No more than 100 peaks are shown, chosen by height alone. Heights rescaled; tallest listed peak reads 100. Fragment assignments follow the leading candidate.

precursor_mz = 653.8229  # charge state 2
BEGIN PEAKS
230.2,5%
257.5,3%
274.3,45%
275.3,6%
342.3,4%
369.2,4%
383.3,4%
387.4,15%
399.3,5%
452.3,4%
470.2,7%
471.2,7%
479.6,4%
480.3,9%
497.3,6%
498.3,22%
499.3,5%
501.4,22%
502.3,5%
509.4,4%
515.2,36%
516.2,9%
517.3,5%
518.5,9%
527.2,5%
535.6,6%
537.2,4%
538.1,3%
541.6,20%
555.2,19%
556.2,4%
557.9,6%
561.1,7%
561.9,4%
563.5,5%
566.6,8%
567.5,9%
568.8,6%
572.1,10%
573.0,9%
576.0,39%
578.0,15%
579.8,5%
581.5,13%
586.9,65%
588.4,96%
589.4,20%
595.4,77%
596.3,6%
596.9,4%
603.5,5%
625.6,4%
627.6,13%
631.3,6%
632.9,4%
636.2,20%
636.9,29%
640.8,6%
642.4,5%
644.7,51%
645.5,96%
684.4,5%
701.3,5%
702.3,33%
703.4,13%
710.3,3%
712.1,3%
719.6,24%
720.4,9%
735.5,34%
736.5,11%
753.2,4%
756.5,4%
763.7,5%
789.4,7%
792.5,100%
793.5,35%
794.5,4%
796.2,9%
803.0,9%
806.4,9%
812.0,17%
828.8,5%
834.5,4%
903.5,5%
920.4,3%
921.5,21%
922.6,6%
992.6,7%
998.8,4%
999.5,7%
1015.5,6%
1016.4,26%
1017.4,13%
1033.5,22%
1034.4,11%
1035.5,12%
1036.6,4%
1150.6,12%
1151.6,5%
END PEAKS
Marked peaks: [(274.3, "y2 +RV"), (387.4, "y3 +I"), (501.4, "y4 +N"), (588.4, "y5 +S"), (735.5, "y6 +F"), (792.5, "y7 +G"), (921.5, "y8 +E"), (1035.5, "y9 +N"), (518.5, "y9 2+"), (1150.6, "y10 +D"), (576.0, "y10 2+"), (515.2, "b5"), (806.4, "b8 +GFS"), (920.4, "b9 +N"), (1033.5, "b10 +I"), (595.4, "b11 2+ +R"), (369.2, "b4-NH3"), (497.3, "b5-H2O"), (498.3, "b5-NH3"), (555.2, "b6-NH3"), (701.3, "b7-H2O"), (702.3, "b7-NH3"), (789.4, "b8-NH3"), (1015.5, "b10-H2O"), (1016.4, "b10-NH3"), (644.7, "p-H2O 2+"), (499.3, "b5-NH3 isotope"), (502.3, "y4 isotope"), (516.2, "b5 isotope"), (556.2, "b6-NH3 isotope"), (589.4, "y5 isotope"), (703.4, "b7-NH3 isotope"), (736.5, "y6 isotope"), (793.5, "y7 isotope"), (922.6, "y8 isotope"), (1017.4, "b10-NH3 isotope"), (1034.4, "b10 isotope"), (1036.6, "y9 isotope"), (1151.6, "y10 isotope")]
What it could be: {"GVDNEGFSNIRV": "high, 99%"}
Formula: C55H87N17O20; Calculated monoisotopic mass: 1305.6313 Da; Mass error: -0.1 ppm; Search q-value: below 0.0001; Neutral mass: 1305.631 Da; Order not shown by the fragments: G1-V2

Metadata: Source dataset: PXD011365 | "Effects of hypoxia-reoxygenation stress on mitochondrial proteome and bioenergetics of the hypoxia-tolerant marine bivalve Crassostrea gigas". The sample was obtained from Magallana gigas. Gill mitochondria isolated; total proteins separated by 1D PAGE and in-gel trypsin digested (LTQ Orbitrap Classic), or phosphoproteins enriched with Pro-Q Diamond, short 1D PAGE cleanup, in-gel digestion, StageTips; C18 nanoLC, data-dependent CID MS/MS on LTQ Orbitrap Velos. Sample conditions: material: gill mitochondria; extract: phosphoprotein-enriched mitochondrial proteins. Digestion was done with trypsin. MS2 resolution: low (0.5 m/z tolerance).